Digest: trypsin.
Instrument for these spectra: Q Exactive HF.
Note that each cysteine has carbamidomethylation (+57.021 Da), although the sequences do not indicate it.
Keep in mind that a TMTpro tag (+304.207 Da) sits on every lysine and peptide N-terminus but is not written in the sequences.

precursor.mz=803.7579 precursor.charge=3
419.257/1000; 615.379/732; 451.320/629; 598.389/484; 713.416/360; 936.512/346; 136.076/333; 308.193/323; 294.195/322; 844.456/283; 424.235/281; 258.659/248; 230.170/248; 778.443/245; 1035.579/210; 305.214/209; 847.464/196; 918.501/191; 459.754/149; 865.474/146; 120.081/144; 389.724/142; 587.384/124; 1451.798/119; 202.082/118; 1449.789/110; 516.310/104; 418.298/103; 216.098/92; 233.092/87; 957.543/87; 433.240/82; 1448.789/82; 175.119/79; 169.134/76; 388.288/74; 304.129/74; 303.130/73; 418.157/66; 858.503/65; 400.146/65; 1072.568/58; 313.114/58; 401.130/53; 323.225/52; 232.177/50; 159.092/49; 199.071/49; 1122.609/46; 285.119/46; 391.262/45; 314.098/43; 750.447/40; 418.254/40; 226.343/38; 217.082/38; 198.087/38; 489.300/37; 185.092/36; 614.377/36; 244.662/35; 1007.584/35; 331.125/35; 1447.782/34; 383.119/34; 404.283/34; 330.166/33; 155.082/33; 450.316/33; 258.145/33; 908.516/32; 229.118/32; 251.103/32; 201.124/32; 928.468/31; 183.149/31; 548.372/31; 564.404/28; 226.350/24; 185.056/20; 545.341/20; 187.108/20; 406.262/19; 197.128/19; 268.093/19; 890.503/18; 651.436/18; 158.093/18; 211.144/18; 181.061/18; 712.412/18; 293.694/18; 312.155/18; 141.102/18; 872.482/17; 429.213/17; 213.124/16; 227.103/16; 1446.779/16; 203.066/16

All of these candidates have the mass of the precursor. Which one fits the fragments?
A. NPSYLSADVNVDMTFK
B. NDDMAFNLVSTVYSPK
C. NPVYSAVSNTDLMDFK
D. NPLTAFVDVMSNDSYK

The answer is C.

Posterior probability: 0.99
Interpreted peaks:
ion	m/z
y1	451.320
y2	598.389
y3	713.416
y4	844.456
y5	957.543
y6	1072.568
b1	419.257
b2	516.310
b3	615.379
b4	778.443
b5	865.474
b6	936.512
b7	1035.579
b8	1122.609
b5-18	847.464
b6-18	918.501
a1	391.262
a3	587.384
a4	750.447
a6	908.516
a7	1007.584
internal PV-28	169.134
internal VS	187.108
internal PV	197.128
internal NT-18	198.087
internal TD-18	199.071
internal DL-28	201.124
internal SN	202.082
internal NT	216.098
internal TD	217.082
internal DL	229.118
internal YS-18	233.092
internal YS	251.103
internal SAV	258.145
internal SNT-18	285.119
internal SNT	303.130
internal TDL-18	312.155
internal NTD-18	313.114
internal TDL	330.166
internal NTD	331.125
internal SNTD	418.157
immonium F	120.081
immonium Y	136.076
whole tag	305.214